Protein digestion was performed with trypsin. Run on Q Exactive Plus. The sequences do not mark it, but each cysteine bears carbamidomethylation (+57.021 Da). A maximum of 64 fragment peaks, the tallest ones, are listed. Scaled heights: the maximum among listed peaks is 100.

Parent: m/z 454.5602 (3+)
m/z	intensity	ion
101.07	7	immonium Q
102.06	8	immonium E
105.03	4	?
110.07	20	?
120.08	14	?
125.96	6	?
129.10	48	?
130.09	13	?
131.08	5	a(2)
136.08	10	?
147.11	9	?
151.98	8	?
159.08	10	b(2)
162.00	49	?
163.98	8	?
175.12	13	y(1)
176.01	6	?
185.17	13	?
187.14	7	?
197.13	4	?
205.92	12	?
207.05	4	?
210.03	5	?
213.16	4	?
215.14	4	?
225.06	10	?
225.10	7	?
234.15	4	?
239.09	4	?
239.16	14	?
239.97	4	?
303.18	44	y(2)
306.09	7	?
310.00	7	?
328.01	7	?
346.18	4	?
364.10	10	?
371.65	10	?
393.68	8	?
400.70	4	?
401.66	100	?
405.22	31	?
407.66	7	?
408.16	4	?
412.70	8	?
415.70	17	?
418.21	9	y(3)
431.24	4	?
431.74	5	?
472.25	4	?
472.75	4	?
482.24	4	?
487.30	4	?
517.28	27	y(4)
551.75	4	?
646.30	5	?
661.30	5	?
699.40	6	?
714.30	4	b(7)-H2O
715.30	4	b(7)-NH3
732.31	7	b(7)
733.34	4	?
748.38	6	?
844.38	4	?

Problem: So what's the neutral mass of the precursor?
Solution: Result 1360.659 Da; calc: (m/z − 1.00728) × 3.

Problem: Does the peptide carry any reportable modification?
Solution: No, there is none to report.

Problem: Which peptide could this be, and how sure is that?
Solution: ASDKENSIVDQR
Reliability: high

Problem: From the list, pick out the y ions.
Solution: y1, y2, y3 and y4.

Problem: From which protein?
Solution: RNA-binding protein 44 (Rbm44, Q3V089), residues 62 to 73.

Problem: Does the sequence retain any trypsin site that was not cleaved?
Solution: Count: 1. Location: after K4.